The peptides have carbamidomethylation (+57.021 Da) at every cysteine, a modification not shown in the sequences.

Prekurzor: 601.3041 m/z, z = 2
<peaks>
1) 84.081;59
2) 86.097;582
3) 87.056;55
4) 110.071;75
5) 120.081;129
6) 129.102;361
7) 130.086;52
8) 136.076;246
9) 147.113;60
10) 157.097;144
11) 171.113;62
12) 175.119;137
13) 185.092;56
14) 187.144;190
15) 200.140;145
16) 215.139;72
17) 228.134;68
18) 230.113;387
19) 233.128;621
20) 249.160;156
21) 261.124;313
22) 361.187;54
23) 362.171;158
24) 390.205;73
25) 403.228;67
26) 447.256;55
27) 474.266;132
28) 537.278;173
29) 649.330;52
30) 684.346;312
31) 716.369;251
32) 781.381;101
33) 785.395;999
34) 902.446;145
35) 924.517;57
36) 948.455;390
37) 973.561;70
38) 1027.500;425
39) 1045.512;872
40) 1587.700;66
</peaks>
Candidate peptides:
1) GVPYTFFSQR | almost certain
Modified residues: none; Chemical formula: C57H80N14O15; Calculated monoisotopic mass: 1200.5928 Da; Error: +0.7 ppm; Bonds covered: 7 of 9; Measured neutral mass: 1200.594 Da; Order not fixed by the main ion series: G1-V2, S8-Q9
Peak identities: 120.08 is immonium F, 129.10 is a2, 136.08 is immonium Y, 157.10 is b2, 175.12 is y1, 233.13 is internal PY-CO, 261.12 is internal PY, 362.17 is internal PYT, 390.21 is y3, 537.28 is y4, 684.35 is y5, 785.40 is y6, 948.46 is y7, 1045.51 is y8

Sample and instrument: Sample species: Arabidopsis thaliana. The sample: strain: Col-0; material: root; treatment: biotin 150 µM, 1 h; extract: streptavidin pull-down of biotinylated proteins. enzyme=trypsin. Analysis was carried out on Q Exactive HF. Peaks come from MaxQuant's processed lists, in which most multiply charged fragments are given as 1+.